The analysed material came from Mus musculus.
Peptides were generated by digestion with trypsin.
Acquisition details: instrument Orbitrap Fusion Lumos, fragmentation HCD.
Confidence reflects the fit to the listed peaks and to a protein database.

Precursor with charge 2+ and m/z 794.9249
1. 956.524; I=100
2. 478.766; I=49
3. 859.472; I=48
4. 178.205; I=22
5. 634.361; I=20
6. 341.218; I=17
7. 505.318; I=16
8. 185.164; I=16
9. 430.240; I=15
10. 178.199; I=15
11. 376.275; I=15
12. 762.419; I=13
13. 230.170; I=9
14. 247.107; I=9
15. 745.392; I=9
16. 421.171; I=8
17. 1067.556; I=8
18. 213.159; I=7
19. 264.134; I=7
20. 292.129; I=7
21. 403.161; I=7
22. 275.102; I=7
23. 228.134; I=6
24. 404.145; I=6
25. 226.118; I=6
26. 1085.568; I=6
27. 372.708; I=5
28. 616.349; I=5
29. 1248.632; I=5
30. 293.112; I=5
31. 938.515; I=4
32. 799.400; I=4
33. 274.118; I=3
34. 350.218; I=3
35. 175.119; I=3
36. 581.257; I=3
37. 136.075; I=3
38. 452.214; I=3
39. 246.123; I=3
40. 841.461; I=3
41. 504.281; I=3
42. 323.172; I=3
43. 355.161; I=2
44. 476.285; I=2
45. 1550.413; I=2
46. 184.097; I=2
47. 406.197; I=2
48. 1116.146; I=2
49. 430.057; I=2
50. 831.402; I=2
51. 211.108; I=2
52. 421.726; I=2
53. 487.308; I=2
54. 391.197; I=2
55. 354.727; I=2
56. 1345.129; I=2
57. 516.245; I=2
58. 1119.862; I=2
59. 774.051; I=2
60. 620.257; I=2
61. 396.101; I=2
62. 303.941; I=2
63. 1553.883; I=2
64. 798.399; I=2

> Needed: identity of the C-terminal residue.
Lysine, written K.

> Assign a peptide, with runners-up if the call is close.
* LVQYEPPQEEK[TMT6plex] | 0.99

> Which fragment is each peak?
956.52 (y6) | 478.77 (y6^2) | 859.47 (y5) | 634.36 (y3) | 341.22 (b3) | 505.32 (y2) | 185.16 (a2) | 430.24 (y5^2) | 376.28 (y1) | 762.42 (y4) | 230.17 (cleaved tag) | 745.39 (y4-NH3) | 421.17 (int. QYE) | 1067.56 (y7-H2O) | 213.16 (b2) | 264.13 (int. QY-CO) | 292.13 (int. QY) | 403.16 (int. QYE-H2O) | 275.10 (int. YE-H2O) | 228.13 (int. VQ) | 226.12 (int. PQ) | 1085.57 (y7) | 616.35 (y3-H2O) | 1248.63 (y8) | 293.11 (int. YE) | 938.52 (y6-H2O) | 581.26 (int. PPQEE) | 136.08 (imm. Y) | 452.21 (int. EPPQ) | 841.46 (y5-H2O) | 504.28 (b4) | 323.17 (int. PPQ) | 355.16 (int. PQE) | 476.29 (a4) | 421.73 (y5-NH3^2) | 487.31 (y2-H2O) | 391.20 (int. VQY)

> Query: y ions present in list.
y1, y2, y3, y4, y5, y6, y7 and y8.

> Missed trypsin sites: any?
None present.

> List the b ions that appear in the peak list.
b2, b3 and b4.